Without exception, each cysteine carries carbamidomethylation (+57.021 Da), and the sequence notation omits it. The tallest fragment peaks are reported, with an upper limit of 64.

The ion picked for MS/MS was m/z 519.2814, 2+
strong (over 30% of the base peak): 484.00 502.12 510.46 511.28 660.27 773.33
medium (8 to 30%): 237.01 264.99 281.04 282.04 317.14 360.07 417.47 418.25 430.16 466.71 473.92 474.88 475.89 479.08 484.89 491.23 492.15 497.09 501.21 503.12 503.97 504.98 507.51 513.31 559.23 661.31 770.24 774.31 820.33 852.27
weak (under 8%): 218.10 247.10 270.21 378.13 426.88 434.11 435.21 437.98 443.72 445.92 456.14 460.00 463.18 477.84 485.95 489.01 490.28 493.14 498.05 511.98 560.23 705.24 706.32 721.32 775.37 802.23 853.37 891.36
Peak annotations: {"y2": 218.10, "a2": 237.01, "b2-H2O": 247.10, "b2": 264.99, "y3": 317.14, "b3-H2O": 360.07, "b3": 378.13, "y4": 430.16, "b4": 479.08, "precursor-H2O^2": 510.46, "y5": 559.23, "y5+i": 560.23, "y6": 660.27, "y6+i": 661.31, "b6": 721.32, "y7": 773.33, "y7+i": 774.31, "b7-H2O": 802.23, "b7": 820.33, "b8": 891.36}
Match: M(diox)TLTEIVAK (0.90)
Modifications: dioxidation on M1; Chemical formula: C44H80N10O16S; Mass error: +0.8 ppm; Bonds covered: 7 of 8; Precursor neutral mass: 1036.548 Da; Residues the ladder does not order: M1-T2

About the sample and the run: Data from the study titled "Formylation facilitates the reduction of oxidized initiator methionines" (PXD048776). Taxon: Escherichia coli. Conditions of this sample: method: C18 nanoLC, Orbitrap Fusion Lumos, positive mode, DDA CID. The digest was prepared with trypsin. The peptide ions were fragmented by CID. Expect fragment mass errors of up to 0.5 m/z.